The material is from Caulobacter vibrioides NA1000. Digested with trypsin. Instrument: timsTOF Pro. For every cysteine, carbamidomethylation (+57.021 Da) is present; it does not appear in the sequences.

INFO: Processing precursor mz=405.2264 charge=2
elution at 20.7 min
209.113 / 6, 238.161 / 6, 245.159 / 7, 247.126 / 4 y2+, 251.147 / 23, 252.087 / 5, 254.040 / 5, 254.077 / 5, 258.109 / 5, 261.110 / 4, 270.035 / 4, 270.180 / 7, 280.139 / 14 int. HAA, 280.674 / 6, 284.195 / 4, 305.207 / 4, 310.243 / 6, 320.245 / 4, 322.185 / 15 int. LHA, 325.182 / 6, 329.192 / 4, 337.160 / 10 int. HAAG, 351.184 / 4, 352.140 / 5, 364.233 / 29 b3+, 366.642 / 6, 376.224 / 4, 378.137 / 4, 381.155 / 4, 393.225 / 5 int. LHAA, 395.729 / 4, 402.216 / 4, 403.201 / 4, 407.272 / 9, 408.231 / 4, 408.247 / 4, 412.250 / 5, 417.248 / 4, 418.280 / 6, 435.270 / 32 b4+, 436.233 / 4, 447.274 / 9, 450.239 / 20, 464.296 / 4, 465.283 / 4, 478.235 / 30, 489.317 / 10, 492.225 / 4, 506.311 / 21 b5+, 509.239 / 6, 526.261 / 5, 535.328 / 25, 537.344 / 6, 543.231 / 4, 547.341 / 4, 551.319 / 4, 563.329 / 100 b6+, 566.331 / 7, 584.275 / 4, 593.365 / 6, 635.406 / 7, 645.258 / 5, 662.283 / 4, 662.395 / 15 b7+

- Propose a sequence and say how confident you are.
  - ILHAAGVE [fairly confident, 95%]

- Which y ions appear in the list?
  y2.

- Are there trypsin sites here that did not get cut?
  Count: 0.